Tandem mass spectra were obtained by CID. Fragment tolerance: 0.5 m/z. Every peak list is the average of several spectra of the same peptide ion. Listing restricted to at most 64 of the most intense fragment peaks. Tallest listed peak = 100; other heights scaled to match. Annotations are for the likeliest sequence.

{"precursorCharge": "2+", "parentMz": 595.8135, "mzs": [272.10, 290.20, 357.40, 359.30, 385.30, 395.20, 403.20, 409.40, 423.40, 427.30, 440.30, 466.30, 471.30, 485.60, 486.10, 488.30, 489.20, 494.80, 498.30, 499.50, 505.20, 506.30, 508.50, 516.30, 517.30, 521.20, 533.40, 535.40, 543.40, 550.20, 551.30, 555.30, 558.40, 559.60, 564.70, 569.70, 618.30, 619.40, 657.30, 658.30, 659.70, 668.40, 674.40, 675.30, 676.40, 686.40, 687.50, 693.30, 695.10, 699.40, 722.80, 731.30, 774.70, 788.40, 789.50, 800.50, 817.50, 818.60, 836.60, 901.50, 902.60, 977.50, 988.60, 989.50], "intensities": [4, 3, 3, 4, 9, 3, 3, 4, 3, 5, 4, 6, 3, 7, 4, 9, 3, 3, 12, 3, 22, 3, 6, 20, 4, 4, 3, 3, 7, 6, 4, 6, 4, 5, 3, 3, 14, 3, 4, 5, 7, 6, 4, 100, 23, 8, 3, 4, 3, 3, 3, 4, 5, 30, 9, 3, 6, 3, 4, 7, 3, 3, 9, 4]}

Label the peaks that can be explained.
505.20 y4, 618.30 y5 +I, 675.30 y6 +G, 788.40 y7 +L, 988.60 y9 +SL, 403.20 b4, 516.30 b5 +L, 686.40 b7 +GI, 800.50 b8 +N, 657.30 y6-H2O, 385.30 b4-H2O, 498.30 b5-H2O, 555.30 b6-H2O, 668.40 b7-H2O, 488.30 a5 or y4-NH3, 506.30 y4+i, 517.30 b5+i, 619.40 y5+i, 676.40 y6+i, 687.50 b7+i, 789.50 y7+i, 989.50 y9+i

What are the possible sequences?
* MASLLGINTDR	99%

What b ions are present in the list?
b4, b5, b7 and b8.